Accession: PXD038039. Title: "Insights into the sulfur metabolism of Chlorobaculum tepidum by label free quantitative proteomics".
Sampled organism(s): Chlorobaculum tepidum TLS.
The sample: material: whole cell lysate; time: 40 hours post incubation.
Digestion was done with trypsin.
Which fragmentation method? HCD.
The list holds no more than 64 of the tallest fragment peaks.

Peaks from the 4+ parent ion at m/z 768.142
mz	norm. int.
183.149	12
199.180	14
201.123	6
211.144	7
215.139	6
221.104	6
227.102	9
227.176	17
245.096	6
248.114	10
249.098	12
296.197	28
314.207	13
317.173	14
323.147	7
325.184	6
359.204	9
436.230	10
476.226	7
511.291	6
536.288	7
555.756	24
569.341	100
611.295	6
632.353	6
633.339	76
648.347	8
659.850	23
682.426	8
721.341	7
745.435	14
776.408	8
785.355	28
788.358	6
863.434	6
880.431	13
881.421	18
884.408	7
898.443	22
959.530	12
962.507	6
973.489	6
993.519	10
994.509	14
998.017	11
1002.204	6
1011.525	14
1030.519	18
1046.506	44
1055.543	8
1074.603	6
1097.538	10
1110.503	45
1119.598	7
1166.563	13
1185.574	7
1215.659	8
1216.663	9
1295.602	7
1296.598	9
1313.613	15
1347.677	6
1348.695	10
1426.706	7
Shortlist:
#1 QHGIGYEIIPGITAAHGASAYSEIPLTM(+15.99)R [90%]
Modifications: oxidation on M28; Chemical formula: C136H213N37O42S; Theoretical neutral mass: 3068.5390 Da; Explained intensity: 43%; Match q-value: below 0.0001; Protein match: uroporphyrinogen-III C-methyltransferase (CT2238, Q8KAC5); Location: 117-145
Fragment matches: 536.288 [y4]; 633.339 [y5]; 317.173 [y5^2]; 323.147 [b3]; 436.230 [b4]; 785.355 [b7]; 898.443 [b8]; 1011.525 [b9]; 359.204 [y3-CH4SO]; 569.341 [y5-CH4SO]; 682.426 [y6-CH4SO]; 248.114 [b2-H2O]; 249.098 [b2-NH3]; 476.226 [b5-NH3]; 880.431 [b8-H2O]; 881.421 [b8-NH3]; 993.519 [b9-H2O]; 994.509 [b9-NH3]; 511.291 [internal PGITAA]
Probable second peptide in the scan: RFQTVIVDQPSVEDTVSILR/3 at m/z 768.09, with 632.353 [b5]; 745.435 [b6]; 959.530 [b8]; 1215.659 [y11]